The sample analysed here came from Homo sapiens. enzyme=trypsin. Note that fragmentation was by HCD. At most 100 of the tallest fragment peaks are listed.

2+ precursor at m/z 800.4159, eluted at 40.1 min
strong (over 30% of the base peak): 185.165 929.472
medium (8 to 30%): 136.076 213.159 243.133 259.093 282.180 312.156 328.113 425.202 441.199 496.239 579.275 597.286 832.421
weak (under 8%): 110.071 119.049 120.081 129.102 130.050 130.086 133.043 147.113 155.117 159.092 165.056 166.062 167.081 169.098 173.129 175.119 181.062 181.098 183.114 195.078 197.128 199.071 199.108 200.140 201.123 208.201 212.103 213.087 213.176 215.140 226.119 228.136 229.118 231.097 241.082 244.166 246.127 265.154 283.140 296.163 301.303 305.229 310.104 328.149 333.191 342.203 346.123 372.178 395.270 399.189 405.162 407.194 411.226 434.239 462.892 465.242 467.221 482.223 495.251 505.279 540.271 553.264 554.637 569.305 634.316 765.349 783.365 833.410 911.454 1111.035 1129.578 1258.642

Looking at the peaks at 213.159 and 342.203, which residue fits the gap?
The spacing of 129.044 matches glutamate (E), whose residue mass is 129.043.

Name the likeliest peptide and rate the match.
VLEESLPPTEATWK (confidence 0.99)

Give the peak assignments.
y1-H2O: 129.10
y1-NH3: 130.09
y1: 147.11
imm W: 159.09
internal SL-CO: 173.13
internal PT-H2O: 181.10
internal SL-H2O: 183.11
a2: 185.17
internal PT: 199.11
internal SL: 201.12
internal TE-H2O: 213.09
b2: 213.16
internal LE-CO: 215.14
internal TE: 231.10
internal EE-H2O: 241.08
internal LE: 243.13
internal EE: 259.09
internal PPT: 296.16
internal EES-H2O: 328.11
internal PTE: 328.15
y2: 333.19
b3: 342.20
internal EES: 346.12
internal LEE: 372.18
internal PTEA: 399.19
internal PPTE: 425.20
y3: 434.24
y8²⁺: 465.24
internal PPTEA: 496.24
y4: 505.28
b5-H2O: 540.27
internal PPTEAT: 597.29
y5: 634.32
y7: 832.42
y8-H2O: 911.45
y8: 929.47
y10: 1129.58
y11: 1258.64

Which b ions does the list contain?
b2 and b3.

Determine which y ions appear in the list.
y1, y2, y3, y4, y5, y7, y8, y10 and y11.